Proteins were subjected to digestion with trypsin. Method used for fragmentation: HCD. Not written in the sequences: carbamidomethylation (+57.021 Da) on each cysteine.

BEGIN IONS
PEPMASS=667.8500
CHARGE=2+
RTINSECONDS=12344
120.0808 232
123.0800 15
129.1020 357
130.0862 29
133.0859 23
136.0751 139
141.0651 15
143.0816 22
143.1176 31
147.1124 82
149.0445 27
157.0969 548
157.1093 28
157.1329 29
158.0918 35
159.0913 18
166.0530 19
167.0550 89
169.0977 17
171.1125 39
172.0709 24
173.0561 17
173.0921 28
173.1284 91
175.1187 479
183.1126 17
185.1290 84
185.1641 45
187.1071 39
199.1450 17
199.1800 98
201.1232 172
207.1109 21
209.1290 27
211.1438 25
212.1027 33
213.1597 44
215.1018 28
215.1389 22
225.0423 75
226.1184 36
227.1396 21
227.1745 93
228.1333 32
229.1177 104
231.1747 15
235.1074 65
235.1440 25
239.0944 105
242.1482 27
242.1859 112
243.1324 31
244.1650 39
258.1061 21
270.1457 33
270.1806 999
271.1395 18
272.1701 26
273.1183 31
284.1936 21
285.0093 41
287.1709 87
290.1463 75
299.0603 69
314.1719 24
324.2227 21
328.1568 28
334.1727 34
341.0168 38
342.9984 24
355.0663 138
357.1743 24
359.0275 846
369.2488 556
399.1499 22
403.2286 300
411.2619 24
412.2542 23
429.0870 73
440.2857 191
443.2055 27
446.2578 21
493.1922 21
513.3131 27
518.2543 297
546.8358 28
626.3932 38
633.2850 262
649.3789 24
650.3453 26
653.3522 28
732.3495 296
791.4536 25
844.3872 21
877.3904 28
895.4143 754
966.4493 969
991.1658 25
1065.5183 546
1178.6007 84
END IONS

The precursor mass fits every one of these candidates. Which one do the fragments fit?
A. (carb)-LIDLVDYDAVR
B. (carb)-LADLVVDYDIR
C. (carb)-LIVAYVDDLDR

Pick C, (carb)-LIVAYVDDLDR.

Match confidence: 0.99
Assigned peaks:
b2	270.1806
y8	966.4493
y7	895.4143
b3	369.2488
b1	157.0969
y9	1065.5183
y1	175.1187
a1	129.1020
y3	403.2286
y4	518.2543
y6	732.3495
y5	633.2850
b4	440.2857
int(DL-CO)	201.1232
imm Y	136.0751
a2	242.1859
int(DL)	229.1177
y10	1178.6007
y2	290.1463
int(AY)	235.1074
int(IV-CO)	185.1641
int(IV)	213.1597
int(VA)	171.1125
int(VD-CO)	187.1071
y1-NH3	158.0918
int(VAY)	334.1727
int(VA-CO)	143.1176
y2-NH3	273.1183
y1-H2O	157.1093
int(VD)	215.1018
int(AY-CO)	207.1109
int(YVDD)	493.1922
int(IVA)	284.1936